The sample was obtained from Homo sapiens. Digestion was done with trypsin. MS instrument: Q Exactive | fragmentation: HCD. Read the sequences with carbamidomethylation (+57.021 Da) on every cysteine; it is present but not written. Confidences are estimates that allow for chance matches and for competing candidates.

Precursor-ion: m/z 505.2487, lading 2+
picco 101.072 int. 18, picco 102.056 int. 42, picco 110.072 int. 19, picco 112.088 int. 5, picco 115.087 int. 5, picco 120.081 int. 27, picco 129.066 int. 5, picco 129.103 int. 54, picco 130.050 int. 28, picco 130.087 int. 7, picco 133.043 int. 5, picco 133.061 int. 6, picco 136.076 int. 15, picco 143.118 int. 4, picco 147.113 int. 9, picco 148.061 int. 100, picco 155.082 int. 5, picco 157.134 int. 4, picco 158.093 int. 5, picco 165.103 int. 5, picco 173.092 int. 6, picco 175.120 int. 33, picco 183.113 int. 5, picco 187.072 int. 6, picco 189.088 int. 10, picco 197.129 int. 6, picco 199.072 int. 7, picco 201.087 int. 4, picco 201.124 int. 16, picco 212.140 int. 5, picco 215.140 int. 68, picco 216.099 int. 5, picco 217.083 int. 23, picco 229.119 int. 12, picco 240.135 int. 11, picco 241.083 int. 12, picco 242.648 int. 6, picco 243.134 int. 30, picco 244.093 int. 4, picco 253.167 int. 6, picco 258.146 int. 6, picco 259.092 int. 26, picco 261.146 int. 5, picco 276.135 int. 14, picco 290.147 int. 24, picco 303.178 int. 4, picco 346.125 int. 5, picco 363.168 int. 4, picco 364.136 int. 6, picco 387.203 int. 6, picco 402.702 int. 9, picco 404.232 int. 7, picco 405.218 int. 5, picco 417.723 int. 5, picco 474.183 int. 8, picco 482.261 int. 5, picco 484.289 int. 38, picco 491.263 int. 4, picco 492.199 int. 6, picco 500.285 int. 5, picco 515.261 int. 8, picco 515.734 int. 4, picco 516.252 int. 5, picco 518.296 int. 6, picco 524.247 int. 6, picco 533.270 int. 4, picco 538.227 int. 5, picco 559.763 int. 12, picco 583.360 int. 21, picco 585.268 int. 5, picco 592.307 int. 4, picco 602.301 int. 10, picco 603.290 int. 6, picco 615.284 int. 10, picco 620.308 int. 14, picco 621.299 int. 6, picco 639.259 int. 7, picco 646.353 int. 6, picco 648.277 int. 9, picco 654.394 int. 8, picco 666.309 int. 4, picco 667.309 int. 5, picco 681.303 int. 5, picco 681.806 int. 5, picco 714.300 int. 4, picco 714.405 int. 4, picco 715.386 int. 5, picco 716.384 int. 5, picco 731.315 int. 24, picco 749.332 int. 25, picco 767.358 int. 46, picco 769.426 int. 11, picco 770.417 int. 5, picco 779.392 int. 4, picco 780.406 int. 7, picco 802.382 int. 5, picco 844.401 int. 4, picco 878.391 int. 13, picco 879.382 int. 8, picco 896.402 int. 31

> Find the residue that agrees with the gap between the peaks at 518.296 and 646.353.
The residue mass of glutamine (Q) is 128.059, which matches the gap of 128.057.

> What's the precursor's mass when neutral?
Taking the proton mass 1.00728 off the m/z and then multiplying by 2 gives 1008.483 Da.

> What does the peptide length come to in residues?
8 residues long.

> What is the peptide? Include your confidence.
IEKFQSEE (99%)

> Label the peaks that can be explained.
148.061 y1+ | 215.140 a2+ | 767.358 y6+ | 102.056 Imm-E | 896.402 y7+ | 243.134 b2+ | 130.050 y1-H2O+ | 120.081 Imm-F | 259.092 y2-H2O+ | 101.072 Imm-Q | 878.391 y7-H2O+ | 879.382 y7-NH3+ | 474.183 y4-H2O+ | 404.232 internal KFQ | 639.259 y5+ | 492.199 y4+ | 518.296 b4+ | 364.136 y3+ | 646.353 b5+ | 346.125 y3-H2O+ | 715.386 b6-H2O+ | 500.285 b4-H2O+ | 491.263 internal KFQS | 533.270 internal EKFQ | 363.168 internal FQS